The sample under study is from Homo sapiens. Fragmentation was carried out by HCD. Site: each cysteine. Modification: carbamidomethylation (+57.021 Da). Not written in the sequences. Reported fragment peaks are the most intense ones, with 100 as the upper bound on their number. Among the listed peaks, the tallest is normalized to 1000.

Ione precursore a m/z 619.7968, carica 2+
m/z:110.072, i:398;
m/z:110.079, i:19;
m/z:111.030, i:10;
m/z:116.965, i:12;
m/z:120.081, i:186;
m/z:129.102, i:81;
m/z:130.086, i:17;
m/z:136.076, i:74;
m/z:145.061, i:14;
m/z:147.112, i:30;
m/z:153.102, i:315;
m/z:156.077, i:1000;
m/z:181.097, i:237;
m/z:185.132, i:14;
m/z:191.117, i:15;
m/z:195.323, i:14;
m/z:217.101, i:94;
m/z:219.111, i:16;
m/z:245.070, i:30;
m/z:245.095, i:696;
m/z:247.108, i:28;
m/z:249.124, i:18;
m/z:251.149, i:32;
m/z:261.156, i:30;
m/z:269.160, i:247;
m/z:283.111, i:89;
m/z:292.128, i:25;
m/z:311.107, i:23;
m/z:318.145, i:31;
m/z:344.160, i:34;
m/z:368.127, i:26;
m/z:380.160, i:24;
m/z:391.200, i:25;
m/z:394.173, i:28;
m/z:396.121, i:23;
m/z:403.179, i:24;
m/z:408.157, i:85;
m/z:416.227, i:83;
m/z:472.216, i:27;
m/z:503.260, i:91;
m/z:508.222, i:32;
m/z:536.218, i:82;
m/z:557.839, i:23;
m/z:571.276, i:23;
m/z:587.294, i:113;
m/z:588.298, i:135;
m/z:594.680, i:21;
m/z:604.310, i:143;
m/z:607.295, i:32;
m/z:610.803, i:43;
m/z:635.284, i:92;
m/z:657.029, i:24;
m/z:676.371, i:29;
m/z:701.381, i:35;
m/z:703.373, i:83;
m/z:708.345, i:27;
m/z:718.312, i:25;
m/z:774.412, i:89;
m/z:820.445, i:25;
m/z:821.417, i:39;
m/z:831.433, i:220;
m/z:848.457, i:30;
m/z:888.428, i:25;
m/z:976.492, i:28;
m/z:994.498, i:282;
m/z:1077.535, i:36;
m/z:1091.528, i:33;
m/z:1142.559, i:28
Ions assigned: y(1) (156.077) | b(2) (245.095) | immonium H (110.072) | y(9) (994.498) | y(2) (269.160) | b(2)-CH4SO (181.097) | y(8) (831.433) | immonium F (120.081) | y(5) (604.310) | a(2) (217.101) | b(6) (635.284) | y(4) (503.260) | y(7) (774.412) | internal M(+15.99)Y-CO (283.111) | b(3) (408.157) | y(6) (703.373) | y(3) (416.227) | b(5) (536.218) | immonium Y (136.076) | y(10)-CH4SO (1077.535) | b(3)-CH4SO (344.160) | a(5) (508.222) | y(2)-H2O (251.149) | y(9)-H2O (976.492) | b(5)-CH4SO (472.216) | internal M(+15.99)YG (368.127) | b(7)-H2O (718.312) | internal YGA (292.128) | a(3) (380.160) | y(10)++ (571.276) | internal M(+15.99)Y (311.107)
Sequences that fit:
  PM(+15.99)YGAVTSFLH [99%]
Modifications: oxidation on M2
Formula: C57H83N13O16S
Calculated mass: 1237.5801 Da
Precursor error: -0.9 ppm
Share of listed intensity explained: 76%
Backbone bonds with an ion: 10 of 10
Protein: F-box only protein 4 (FBXO4, Q9UKT5)
Order not fixed by the main ion series: none